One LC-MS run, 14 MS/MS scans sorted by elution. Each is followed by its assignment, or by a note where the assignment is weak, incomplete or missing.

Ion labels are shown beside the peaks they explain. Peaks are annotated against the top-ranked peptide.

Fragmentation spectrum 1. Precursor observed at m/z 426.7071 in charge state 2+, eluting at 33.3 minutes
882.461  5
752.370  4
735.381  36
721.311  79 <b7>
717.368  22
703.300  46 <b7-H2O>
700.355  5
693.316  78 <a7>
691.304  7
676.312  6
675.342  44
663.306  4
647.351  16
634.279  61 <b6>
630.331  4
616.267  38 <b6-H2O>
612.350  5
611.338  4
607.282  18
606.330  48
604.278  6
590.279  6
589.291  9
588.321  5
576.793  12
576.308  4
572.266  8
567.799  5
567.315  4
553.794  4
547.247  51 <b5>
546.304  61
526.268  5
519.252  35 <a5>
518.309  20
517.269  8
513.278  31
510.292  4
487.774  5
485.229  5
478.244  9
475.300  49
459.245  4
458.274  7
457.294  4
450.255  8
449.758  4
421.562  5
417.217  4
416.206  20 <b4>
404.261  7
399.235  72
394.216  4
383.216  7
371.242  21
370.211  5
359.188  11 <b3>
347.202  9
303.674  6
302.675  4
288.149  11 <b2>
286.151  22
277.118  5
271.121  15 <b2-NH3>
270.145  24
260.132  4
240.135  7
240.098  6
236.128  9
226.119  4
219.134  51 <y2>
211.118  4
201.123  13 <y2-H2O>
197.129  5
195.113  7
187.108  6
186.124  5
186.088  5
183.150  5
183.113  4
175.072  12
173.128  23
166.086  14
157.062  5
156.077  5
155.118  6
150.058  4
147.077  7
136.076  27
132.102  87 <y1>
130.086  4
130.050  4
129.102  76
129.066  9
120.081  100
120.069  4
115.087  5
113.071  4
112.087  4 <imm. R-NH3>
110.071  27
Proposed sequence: MRAGMSSL - probable
Modified residues: none
Elemental formula: C33H61N11O11S2
Calculated mass: 851.3993 Da
Bond coverage: 6 of 7
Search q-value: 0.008
Probable second peptide in the scan: RELFEMARTK, 3+, precursor 427.56. Ions: 286.151 = b2; 399.235 = b3; 404.261 = y3; 475.300 = y4; 546.304 = b4; 675.342 = b5; 735.381 = y6

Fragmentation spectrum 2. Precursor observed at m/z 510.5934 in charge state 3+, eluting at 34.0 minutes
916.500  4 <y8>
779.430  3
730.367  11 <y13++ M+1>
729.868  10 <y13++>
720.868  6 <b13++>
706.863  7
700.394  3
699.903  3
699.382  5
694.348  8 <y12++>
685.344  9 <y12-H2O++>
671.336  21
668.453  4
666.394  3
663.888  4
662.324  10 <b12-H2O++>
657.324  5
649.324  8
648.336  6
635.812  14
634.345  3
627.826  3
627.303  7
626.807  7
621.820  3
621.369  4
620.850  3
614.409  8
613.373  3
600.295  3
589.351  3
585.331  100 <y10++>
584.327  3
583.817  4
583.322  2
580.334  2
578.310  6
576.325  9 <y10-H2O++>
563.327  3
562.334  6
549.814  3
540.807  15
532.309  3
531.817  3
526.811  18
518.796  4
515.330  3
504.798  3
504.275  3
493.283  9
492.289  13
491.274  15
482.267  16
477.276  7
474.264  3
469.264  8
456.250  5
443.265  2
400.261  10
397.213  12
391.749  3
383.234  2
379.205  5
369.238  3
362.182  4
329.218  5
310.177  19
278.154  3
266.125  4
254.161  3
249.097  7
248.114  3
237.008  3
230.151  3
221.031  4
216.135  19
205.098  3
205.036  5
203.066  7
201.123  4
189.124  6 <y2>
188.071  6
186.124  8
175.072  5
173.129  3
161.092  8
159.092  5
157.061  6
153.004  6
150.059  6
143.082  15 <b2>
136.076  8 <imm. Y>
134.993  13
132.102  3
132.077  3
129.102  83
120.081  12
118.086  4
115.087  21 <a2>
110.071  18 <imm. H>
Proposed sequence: AACDPRHGRYLTVA - secure
Modified residues: none
Elemental formula: C65H104N22O19S
Calculated mass: 1528.7569 Da
Bond coverage: 6 of 13
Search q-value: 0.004

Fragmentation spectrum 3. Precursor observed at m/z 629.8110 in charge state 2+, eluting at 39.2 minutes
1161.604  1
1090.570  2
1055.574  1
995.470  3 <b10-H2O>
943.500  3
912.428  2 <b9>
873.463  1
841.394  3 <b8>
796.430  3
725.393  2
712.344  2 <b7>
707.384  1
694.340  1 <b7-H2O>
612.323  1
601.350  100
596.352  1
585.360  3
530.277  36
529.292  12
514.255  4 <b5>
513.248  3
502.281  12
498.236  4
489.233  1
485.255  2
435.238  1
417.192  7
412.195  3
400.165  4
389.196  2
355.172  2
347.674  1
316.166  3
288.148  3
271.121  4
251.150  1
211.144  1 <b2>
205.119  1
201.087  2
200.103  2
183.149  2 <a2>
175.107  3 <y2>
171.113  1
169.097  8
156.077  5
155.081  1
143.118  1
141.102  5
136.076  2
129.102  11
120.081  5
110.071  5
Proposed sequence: PITSDPTEATAVG - probable
Modified residues: none
Elemental formula: C53H87N13O22
Calculated mass: 1257.6089 Da
Bond coverage: 6 of 12
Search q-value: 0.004
From protein: Pyruvate kinase PKM (PKM, P14618)
Position in protein: 403-415

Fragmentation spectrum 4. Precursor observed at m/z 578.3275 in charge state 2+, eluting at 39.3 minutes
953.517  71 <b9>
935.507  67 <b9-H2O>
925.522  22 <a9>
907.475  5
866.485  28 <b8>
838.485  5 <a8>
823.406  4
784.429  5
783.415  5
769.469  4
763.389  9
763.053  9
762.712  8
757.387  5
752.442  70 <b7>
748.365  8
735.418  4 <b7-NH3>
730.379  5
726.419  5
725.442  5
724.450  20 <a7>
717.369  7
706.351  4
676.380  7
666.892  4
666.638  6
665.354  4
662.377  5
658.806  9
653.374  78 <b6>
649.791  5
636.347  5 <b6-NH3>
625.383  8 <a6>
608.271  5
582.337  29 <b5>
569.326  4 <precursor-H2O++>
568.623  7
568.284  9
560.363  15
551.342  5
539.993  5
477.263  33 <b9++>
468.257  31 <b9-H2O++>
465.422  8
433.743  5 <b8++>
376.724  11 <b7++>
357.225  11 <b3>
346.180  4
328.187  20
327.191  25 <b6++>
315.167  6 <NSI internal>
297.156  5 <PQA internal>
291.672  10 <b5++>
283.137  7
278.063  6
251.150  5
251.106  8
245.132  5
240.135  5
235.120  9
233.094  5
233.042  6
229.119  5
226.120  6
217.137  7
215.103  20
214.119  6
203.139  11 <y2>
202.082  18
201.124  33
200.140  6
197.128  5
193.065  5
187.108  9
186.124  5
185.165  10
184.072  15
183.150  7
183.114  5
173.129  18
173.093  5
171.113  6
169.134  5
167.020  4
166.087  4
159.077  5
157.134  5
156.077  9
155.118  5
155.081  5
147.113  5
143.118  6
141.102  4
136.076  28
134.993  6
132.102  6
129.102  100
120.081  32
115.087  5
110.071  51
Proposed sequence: RLSPQAVNSIA - probable
Modified residues: none
Elemental formula: C49H86N16O16
Calculated mass: 1154.6408 Da
Bond coverage: 6 of 10
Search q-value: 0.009
From protein: Sorcin (SRI, P30626)
Position in protein: 135-145

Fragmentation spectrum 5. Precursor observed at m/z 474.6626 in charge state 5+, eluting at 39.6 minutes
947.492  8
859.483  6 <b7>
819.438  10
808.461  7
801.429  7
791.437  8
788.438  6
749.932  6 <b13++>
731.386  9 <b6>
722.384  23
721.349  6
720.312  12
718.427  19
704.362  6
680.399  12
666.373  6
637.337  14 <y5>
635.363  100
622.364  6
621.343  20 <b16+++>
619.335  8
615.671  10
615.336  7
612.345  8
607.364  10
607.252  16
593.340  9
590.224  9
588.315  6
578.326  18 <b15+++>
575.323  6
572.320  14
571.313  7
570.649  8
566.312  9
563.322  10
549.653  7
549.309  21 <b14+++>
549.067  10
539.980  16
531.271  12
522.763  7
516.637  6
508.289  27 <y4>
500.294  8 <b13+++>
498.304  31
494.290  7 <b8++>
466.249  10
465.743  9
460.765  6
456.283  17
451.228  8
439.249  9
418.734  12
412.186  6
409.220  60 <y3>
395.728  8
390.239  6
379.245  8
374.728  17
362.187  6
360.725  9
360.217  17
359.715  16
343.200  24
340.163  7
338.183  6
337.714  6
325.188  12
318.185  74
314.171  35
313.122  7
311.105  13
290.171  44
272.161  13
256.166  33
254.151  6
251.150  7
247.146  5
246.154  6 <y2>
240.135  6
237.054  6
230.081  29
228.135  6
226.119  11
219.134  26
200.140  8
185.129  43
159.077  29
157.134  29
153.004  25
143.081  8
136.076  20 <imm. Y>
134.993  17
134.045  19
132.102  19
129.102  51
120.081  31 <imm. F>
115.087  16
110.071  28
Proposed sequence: ANFRIEKKIGRGQFSEVYRA - probable
Modified residues: none
Elemental formula: C106H169N33O29
Calculated mass: 2368.2764 Da
Bond coverage: 9 of 19
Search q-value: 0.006
From protein: Serine/threonine-protein kinase Nek7 (NEK7, Q8TDX7)
Position in protein: 32-51
Probable second peptide in the scan: KHLVDEPQNLIKQNCD, 4+, precursor 474.24. Ions: 134.045 = y1; 237.054 = y2; 379.245 = b3; 593.340 = b5; 607.252 = y5; 722.384 = b6; 819.438 = b7; 947.492 = b8

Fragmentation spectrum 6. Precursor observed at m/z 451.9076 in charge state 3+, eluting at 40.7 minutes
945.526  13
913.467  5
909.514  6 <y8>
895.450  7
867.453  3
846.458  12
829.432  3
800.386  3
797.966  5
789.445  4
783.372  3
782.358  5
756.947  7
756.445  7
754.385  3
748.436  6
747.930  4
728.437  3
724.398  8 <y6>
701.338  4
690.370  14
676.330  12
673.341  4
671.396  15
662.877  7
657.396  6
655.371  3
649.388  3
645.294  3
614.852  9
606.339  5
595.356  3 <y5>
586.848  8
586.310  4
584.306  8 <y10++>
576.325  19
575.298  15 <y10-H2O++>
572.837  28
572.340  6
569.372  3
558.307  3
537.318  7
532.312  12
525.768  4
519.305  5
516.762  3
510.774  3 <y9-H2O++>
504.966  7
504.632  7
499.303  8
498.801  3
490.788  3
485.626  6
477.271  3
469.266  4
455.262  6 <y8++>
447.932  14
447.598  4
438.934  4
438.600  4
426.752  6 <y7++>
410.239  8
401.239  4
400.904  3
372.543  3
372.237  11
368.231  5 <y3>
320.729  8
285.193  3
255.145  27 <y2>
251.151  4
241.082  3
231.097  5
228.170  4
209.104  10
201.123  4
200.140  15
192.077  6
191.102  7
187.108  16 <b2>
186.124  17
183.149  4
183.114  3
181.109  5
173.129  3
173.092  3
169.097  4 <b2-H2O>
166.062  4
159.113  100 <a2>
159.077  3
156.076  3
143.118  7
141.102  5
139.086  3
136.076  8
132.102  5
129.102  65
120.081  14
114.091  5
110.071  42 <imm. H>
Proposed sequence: SVEEGKENILHV - probable
Modified residues: none
Elemental formula: C58H96N16O21
Calculated mass: 1352.6936 Da
Bond coverage: 7 of 11
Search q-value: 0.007
From protein: Bifunctional glutamate/proline--tRNA ligase (EPRS1, P07814)
Position in protein: 31-42

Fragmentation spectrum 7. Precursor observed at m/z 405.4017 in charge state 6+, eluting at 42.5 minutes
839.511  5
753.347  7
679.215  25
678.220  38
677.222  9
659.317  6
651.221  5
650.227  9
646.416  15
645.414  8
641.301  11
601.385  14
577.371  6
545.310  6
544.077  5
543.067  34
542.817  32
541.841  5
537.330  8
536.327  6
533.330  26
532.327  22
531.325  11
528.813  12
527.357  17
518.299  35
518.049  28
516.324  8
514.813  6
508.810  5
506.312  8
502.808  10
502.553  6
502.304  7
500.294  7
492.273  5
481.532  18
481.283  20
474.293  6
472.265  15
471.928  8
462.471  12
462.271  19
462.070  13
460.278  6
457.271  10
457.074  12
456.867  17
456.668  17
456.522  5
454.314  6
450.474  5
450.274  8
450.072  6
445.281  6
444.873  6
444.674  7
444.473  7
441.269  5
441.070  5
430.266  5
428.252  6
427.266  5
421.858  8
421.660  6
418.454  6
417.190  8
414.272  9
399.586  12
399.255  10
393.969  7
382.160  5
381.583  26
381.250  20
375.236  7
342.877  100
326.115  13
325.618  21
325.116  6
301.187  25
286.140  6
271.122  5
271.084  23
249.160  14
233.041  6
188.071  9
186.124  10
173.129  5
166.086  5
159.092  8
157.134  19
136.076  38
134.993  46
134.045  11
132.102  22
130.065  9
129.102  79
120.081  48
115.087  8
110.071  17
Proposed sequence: not identified

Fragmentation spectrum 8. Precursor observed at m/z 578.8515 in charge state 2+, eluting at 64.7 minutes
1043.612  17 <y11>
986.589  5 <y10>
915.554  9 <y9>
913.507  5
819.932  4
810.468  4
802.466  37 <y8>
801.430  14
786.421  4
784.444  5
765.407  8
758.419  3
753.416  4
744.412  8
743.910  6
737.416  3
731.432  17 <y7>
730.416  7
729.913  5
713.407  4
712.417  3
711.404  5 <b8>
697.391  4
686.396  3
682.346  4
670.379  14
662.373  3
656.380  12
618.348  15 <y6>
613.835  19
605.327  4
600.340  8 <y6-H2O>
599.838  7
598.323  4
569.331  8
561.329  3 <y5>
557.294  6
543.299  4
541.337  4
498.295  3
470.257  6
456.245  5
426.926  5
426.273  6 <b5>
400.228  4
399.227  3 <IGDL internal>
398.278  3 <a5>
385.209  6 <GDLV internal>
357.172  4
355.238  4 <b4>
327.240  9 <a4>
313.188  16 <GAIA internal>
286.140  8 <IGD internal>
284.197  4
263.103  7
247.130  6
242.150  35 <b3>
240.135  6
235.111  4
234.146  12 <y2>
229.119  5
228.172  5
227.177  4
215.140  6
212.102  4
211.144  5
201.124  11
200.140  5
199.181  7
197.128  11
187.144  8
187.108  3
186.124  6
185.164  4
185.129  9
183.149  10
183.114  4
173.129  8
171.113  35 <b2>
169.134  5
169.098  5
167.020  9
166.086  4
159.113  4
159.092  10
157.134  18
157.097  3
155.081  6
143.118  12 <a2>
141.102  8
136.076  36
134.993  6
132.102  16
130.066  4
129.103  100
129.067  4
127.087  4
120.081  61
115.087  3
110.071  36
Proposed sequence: IGAIAIGDLVKS - secure
Modified residues: none
Elemental formula: C52H93N13O16
Calculated mass: 1155.6863 Da
Bond coverage: 9 of 11
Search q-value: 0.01
From protein: T-complex protein 1 subunit beta (CCT2, P78371)
Position in protein: 30-41

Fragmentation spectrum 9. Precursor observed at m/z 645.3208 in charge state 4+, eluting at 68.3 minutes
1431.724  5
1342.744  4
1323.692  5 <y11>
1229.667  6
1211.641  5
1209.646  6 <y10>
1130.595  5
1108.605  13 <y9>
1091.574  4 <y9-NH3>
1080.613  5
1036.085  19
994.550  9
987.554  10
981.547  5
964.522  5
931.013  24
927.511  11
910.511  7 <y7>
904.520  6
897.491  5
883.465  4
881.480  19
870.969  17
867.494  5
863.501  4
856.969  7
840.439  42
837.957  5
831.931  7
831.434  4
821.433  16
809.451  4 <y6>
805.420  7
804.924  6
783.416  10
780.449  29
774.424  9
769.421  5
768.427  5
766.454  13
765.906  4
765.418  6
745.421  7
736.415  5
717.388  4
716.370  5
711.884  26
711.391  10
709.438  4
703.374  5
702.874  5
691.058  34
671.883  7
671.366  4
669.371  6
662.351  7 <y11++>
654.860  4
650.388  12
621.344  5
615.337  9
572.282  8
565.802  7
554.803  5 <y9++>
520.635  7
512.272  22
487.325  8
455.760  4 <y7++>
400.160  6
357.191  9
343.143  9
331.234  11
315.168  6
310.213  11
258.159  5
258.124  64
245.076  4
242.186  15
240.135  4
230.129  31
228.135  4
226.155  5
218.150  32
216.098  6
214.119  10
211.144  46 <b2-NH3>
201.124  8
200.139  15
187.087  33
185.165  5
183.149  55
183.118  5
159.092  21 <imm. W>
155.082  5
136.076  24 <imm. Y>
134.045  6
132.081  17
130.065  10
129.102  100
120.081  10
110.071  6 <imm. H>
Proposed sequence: KVDQHEWTKCNTTPTKIREYT - probable
Modified residues: none
Elemental formula: C112H176N32O36S
Calculated mass: 2577.2646 Da
Bond coverage: 5 of 20
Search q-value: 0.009
From protein: Titin (TTN, Q8WZ42)
Position in protein: 31000-31020

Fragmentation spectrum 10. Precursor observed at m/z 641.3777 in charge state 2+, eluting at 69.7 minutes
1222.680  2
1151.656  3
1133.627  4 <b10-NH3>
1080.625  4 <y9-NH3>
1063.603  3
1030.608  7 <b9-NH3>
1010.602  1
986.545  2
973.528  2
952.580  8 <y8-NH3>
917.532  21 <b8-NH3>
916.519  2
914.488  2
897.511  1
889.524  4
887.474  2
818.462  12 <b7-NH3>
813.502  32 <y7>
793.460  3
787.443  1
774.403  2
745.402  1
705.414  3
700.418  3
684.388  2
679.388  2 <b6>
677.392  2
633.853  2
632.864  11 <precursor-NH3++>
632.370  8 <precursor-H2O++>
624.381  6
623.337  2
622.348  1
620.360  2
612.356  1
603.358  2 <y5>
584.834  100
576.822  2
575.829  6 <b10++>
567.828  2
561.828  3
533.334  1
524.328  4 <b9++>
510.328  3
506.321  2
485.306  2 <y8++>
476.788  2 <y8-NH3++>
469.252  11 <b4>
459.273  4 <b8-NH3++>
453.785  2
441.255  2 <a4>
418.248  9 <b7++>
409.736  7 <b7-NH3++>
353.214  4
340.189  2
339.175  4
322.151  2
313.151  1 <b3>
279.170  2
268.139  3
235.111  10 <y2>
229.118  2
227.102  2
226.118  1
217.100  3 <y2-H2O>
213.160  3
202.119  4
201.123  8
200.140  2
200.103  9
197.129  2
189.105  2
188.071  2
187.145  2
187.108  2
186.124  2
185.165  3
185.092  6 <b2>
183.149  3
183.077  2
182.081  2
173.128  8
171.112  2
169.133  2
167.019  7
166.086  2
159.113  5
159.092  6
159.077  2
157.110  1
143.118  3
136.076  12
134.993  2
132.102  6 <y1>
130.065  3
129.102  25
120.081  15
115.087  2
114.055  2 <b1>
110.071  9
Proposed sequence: (ac)-AAQRPLRVLCL - secure
Modified residues: acetylation on the N-terminus
Elemental formula: C56H100N18O14S
Calculated mass: 1280.7387 Da
Bond coverage: 8 of 10
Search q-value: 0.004
From protein: Esterase OVCA2 (OVCA2, Q8WZ82)
Position in protein: 2-12

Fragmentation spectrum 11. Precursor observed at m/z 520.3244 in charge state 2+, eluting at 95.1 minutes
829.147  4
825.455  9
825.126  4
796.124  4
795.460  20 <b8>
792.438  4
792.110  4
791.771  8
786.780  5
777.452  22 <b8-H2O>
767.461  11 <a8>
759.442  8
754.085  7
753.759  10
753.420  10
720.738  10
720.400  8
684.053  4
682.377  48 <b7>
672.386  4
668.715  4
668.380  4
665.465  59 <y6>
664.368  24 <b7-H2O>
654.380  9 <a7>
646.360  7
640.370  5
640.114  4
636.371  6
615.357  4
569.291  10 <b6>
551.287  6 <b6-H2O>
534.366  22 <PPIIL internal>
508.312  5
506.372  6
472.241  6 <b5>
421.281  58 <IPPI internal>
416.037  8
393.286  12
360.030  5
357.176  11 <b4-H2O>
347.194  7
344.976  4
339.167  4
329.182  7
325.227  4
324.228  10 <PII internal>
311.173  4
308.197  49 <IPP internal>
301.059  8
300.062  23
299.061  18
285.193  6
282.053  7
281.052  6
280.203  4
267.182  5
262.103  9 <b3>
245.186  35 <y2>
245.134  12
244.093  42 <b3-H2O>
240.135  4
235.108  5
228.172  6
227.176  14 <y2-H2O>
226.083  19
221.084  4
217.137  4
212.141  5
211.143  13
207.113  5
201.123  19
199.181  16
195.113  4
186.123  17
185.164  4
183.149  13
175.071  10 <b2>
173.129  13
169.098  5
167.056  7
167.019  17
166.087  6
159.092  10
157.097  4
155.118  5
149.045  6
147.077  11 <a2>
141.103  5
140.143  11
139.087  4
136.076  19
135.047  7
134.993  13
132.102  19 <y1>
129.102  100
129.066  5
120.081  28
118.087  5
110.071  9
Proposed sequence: SSSIPPIILL - secure
Modified residues: none
Elemental formula: C49H86N10O14
Calculated mass: 1038.6325 Da
Bond coverage: 8 of 9
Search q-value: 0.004
From protein: Ubiquitin carboxyl-terminal hydrolase 14 (USP14, P54578)
Position in protein: 167-176

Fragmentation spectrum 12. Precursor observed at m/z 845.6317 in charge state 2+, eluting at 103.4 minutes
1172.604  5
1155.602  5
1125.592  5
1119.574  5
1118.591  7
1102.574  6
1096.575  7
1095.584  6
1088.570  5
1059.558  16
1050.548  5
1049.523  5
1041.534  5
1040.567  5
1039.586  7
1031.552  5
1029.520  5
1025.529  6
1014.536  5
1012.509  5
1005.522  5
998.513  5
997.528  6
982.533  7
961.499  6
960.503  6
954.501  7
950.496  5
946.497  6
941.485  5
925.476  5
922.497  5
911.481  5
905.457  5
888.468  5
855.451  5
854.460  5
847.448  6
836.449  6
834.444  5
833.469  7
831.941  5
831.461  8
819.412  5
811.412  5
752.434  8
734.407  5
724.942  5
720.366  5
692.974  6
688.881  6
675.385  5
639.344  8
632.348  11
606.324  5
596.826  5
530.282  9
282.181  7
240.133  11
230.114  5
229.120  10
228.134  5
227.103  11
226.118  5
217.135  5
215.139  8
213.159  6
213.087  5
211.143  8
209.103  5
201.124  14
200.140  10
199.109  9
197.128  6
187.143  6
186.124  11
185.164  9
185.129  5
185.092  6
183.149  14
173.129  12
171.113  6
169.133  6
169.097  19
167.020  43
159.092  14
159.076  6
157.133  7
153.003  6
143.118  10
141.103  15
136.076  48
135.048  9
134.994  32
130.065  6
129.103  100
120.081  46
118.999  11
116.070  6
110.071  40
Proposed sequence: not identified

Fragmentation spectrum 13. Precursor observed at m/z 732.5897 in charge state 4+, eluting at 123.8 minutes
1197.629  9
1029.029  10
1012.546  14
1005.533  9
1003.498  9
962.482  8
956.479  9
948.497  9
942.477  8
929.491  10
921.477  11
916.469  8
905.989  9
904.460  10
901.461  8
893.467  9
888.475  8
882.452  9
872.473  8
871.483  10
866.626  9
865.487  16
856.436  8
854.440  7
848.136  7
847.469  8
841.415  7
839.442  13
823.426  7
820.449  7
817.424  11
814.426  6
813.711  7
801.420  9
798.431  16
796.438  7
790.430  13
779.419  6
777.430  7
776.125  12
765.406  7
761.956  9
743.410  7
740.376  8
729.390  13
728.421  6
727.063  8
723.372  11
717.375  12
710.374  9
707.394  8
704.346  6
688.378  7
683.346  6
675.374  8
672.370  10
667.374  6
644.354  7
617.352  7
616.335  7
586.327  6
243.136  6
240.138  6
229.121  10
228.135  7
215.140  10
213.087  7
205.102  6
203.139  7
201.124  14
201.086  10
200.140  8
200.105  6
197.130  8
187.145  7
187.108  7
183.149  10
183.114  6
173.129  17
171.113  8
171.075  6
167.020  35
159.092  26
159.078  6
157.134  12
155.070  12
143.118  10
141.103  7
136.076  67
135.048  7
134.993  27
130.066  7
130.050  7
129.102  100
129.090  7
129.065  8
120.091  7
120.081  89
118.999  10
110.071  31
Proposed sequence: no reliable match

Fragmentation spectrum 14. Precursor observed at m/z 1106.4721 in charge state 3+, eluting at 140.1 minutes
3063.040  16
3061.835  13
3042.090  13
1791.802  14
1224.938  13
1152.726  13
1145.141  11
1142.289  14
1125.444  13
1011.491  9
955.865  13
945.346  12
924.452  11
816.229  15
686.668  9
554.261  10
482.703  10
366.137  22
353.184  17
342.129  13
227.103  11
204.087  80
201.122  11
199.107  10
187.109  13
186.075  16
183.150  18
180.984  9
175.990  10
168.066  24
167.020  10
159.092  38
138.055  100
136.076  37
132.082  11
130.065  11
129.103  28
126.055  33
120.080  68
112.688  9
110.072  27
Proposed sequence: unknown

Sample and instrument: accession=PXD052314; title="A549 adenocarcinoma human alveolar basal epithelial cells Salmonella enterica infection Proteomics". Species in the dataset: Escherichia coli and Homo sapiens. The peptides under study were measured in the absence of a protease digestion step. Instrument: Orbitrap Exploris 480; fragmentation: HCD.